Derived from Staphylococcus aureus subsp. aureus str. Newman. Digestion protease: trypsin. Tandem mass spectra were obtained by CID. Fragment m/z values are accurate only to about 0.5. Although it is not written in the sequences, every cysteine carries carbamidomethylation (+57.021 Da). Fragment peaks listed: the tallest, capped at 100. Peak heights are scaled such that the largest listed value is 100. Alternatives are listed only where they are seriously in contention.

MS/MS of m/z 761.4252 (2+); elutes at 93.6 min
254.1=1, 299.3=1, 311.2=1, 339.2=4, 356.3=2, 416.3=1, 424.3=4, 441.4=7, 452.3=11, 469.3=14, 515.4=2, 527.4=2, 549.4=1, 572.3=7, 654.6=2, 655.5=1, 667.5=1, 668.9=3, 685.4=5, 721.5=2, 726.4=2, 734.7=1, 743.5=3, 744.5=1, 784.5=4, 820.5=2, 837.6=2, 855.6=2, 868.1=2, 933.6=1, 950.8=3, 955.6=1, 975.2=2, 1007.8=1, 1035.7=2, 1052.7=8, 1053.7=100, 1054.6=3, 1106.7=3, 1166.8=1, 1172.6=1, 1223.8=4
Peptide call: ANIGIPTAVIGVCAR(+10)
How sure: very strong
Modifications: a heavy SILAC label on R15; Bond coverage: 9 of 14; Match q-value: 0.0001; Source protein: Glutamyl-aminopeptidase (NWMN_1638, A0A0H3KH34); Residues: 305-319; Organism: Staphylococcus aureus; Stretches of unproven order: A1-N2, P6-A8, C13-R15
Fragment assignments:
y10	1053.7
b5	469.3
b5-NH3	452.3
a5	441.4
y5	572.3
y6	685.4
y7	784.5
y12	1223.8
b4-NH3	339.2
y13++	668.9
b10	950.8
y10 isotope	1054.6
b12	1106.7
b4	356.3
y4	515.4
y10++	527.4
b3	299.3
y3	416.3
b6-NH3	549.4